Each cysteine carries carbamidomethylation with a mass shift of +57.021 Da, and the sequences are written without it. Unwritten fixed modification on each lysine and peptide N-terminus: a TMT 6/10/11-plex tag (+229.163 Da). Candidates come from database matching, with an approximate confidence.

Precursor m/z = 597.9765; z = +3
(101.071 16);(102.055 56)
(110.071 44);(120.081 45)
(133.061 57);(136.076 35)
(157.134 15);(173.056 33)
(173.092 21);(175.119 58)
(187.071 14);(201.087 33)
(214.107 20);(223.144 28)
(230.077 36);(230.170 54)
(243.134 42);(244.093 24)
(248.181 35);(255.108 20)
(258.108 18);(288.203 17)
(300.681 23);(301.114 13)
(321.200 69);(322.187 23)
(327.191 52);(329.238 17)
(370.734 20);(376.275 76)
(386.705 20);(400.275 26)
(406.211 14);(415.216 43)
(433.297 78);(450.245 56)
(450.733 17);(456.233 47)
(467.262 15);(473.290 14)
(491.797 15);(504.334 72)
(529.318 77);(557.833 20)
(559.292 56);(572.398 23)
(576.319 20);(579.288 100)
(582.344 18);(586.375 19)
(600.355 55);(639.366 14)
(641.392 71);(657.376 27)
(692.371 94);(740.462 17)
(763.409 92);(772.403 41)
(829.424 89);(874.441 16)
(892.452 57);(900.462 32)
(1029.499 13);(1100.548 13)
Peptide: VAEAGDGAEALEQFR
P(correct): 99%
Other candidates: none
Modified residues: only the fixed ones; Formula: C74[13C]4H123N20[15N]O27; Monoisotopic mass: 1790.9002 Da; Precursor error: +4.2 ppm; Share of listed intensity explained: 55%; Cleavages seen: 14 of 14; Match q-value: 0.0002; Residues whose order the peaks leave open: none
Annotated peaks:
- 101.07: imm. Q
- 102.06: imm. E
- 120.08: imm. F
- 173.06: int. GD
- 173.09: int. AE-28
- 175.12: y1
- 201.09: int. AE
- 230.08: int. GDG
- 230.17: tag ion
- 243.13: int. LE
- 244.09: int. AGD
- 258.11: int. EQ
- 301.11: int. AGDG
- 322.19: y2
- 329.24: b1
- 400.28: b2
- 450.25: y3
- 529.32: b3
- 579.29: y4
- 582.34: b4-18
- 600.36: b4
- 639.37: b5-18
- 657.38: b5
- 692.37: y5
- 763.41: y6
- 772.40: b6
- 829.42: b7
- 874.44: y7-18
- 892.45: y7
- 900.46: b8
- 1029.50: b9
- 1100.55: b10

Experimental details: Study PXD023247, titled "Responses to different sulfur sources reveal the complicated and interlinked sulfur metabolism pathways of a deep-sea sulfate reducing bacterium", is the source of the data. The sample under study is from Oceanidesulfovibrio marinus. Sample conditions: run type: fraction series; strain: CS1; material: cells. Protein digestion was performed with trypsin. Instrument and fragmentation method: Q Exactive Plus, HCD.